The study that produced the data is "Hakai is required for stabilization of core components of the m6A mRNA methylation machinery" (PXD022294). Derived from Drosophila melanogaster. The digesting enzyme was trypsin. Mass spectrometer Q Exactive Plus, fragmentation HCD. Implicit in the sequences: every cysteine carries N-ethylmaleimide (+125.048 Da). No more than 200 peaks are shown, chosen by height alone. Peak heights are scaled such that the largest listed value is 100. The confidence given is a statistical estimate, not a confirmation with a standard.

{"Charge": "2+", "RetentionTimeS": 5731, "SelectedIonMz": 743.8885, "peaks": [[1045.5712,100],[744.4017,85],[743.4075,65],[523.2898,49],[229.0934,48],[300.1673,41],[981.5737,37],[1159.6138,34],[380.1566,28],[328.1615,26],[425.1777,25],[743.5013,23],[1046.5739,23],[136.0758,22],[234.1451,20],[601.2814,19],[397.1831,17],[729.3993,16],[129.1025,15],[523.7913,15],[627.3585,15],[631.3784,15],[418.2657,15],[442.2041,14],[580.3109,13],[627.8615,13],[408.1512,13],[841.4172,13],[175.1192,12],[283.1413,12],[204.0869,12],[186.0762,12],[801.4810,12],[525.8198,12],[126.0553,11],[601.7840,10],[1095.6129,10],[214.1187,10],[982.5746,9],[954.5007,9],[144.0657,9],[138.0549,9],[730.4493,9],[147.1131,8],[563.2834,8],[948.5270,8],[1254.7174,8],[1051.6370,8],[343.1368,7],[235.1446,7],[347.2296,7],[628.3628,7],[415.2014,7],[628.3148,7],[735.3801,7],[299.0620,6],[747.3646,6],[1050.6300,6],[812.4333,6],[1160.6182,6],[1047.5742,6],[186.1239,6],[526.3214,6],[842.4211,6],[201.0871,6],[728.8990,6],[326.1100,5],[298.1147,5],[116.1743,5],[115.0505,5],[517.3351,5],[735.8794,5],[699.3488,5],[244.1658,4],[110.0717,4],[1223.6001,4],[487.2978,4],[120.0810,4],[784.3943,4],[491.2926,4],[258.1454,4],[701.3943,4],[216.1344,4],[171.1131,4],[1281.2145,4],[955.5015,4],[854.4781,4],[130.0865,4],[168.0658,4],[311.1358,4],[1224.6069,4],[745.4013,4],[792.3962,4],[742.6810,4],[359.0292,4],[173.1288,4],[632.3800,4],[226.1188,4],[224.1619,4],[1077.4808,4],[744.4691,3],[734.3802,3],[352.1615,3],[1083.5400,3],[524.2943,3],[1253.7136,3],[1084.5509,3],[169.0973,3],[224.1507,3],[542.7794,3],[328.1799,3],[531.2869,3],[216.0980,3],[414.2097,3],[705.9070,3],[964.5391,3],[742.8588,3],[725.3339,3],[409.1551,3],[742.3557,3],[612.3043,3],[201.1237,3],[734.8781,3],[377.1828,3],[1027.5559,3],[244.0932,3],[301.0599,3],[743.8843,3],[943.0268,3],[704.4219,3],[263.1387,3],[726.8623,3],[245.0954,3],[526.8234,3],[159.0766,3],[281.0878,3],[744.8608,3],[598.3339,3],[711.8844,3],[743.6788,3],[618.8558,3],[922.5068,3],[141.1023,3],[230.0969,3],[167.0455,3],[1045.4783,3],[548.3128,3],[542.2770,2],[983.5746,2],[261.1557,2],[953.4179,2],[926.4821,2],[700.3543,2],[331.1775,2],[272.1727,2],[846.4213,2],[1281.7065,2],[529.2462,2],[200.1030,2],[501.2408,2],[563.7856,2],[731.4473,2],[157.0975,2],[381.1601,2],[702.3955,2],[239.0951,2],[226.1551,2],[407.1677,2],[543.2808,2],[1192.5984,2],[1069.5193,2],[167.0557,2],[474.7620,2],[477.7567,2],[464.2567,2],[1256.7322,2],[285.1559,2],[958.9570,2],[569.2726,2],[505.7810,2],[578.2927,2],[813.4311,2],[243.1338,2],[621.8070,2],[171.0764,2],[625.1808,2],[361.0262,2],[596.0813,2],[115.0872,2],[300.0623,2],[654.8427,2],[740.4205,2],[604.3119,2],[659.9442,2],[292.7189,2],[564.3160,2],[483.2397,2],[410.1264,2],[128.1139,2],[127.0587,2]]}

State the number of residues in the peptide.
Its length is 15 residues.

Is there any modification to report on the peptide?
Yes, oxidation on M7.

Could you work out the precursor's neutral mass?
Taking the proton mass 1.00728 off the m/z and then multiplying by 2 gives 1485.762 Da.

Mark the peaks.
y1 +K	147.1131
y2 +S	234.1451
y3 +I	347.2296
y4 +A	418.2657
y5 +V	517.3351
y6 +N	631.3784
y7 +V	730.4493
y8 +A	801.4810
y9 +M(+15.99)	948.5270
y9++	474.7620
y10 +P	1045.5712
y10++	523.2898
y11 +N	1159.6138
y11++	580.3109
b2 +GG	115.0505
b3 +N	229.0934
b4 +V	328.1615
b5 +N	442.2041
b11	1069.5193
y1-H2O	129.1025
y1-NH3	130.0865
y2-H2O	216.1344
y10-CH4SO	981.5737
y10-H2O	1027.5559
y10-CH4SO++	491.2926
y11-CH4SO	1095.6129
y11-CH4SO++	548.3128
b4-NH3	311.1358
b5-NH3	425.1777
b9-CH4SO	792.3962
b10-NH3	953.4179
a4	300.1673
a5	414.2097
p-CH4SO++	711.8844
p-NH3++	735.3801
p++	743.8843
internal AV	171.1131
internal IS-CO	173.1288
internal NV-CO	186.1239
internal IS	201.1237
internal NV	214.1187
internal PM(+15.99)	245.0954
internal AVN	285.1559
internal PM(+15.99)AV	415.2014
internal PM(+15.99)AVN	529.2462
internal PM(+15.99)AVNV	628.3148
b3 M+1	230.0969
y10++ M+1	523.7913
y10++ M+2	524.2943
y6 M+1	632.3800
y7 M+1	731.4473
p-NH3++ M+1	735.8794
y10-CH4SO M+1	982.5746
y10-CH4SO M+2	983.5746
y10 M+1	1046.5739
y10 M+2	1047.5742
y11 M+1	1160.6182

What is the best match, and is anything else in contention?
GGNVNPM(+15.99)AVNVAISK [99%]

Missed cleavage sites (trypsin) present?
Missed cleavages: none.

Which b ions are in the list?
b2, b3, b4, b5 and b11.

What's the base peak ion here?
At m/z 1045.5712: y10, corresponding to the last 10 residues (PMAVNVAISK), charge 1+.

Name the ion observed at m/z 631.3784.
At m/z 631.3784: y6, corresponding to the last 6 residues (NVAISK), charge 1+.